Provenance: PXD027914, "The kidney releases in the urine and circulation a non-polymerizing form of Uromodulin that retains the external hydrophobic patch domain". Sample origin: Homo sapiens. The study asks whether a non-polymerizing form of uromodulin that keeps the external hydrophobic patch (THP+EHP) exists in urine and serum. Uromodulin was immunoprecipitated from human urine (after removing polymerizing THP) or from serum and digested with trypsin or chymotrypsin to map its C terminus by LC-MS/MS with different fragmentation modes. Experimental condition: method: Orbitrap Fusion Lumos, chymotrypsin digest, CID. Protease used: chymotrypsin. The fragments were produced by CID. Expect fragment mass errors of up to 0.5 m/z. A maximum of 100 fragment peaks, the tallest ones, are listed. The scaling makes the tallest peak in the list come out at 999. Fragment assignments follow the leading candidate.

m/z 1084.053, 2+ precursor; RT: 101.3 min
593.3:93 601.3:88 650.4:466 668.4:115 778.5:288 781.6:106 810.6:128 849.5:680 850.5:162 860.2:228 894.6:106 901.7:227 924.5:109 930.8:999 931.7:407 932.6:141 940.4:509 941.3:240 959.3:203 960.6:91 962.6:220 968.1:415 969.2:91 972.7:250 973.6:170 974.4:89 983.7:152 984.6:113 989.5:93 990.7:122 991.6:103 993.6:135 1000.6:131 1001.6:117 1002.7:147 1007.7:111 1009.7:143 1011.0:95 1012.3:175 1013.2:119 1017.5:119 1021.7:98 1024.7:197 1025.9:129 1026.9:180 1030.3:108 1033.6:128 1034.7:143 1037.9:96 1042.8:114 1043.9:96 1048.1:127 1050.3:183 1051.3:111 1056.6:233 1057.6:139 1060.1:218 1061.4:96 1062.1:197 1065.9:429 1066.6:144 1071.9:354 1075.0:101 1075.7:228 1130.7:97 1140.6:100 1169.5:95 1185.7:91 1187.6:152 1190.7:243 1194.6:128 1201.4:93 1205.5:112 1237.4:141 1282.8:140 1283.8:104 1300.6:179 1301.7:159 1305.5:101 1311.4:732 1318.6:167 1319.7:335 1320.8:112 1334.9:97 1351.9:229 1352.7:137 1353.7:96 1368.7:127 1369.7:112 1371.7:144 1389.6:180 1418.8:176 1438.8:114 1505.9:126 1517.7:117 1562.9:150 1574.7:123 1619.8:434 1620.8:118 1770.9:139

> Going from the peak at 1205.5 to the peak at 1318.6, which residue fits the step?
Observed 113.1, residue mass 113.1, matched to leucine or isoleucine (L/I).

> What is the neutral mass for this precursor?
M = (m/z − 1.00728) × 2 = 2166.091 Da.

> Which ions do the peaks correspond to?
593.3: y5; 650.4: y6; 778.5: y7; 810.6: y16++; 849.5: y8; 850.5: y8 13C; 860.2: y17++; 924.5: y18++; 962.6: y9; 968.1: y19++; 1033.6: y20++; 1075.0: parent-H2O++; 1075.7: y10; 1187.6: b12-H2O; 1190.7: y11; 1205.5: b12; 1300.6: b13-H2O; 1318.6: b13; 1319.7: y12; 1320.8: y12 13C; 1371.7: b14-H2O; 1389.6: b14; 1418.8: y13; 1505.9: y14; 1517.7: b15; 1562.9: y15; 1574.7: b16; 1619.8: y16; 1620.8: y16 13C; 1770.9: b18

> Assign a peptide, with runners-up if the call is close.
  TMSEVGGSVEDLIAKGPVSKY 99%

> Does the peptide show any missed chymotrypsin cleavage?
The count is 1, after L12.

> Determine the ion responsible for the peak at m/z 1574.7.
That's b16 at m/z 1574.7, in other words the first 16 residues (TMSEVGGSVEDLIAKG), charge 1+.

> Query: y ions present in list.
y5, y6, y7, y8, y9, y10, y11, y12, y13, y14, y15, y16, y17, y18, y19 and y20.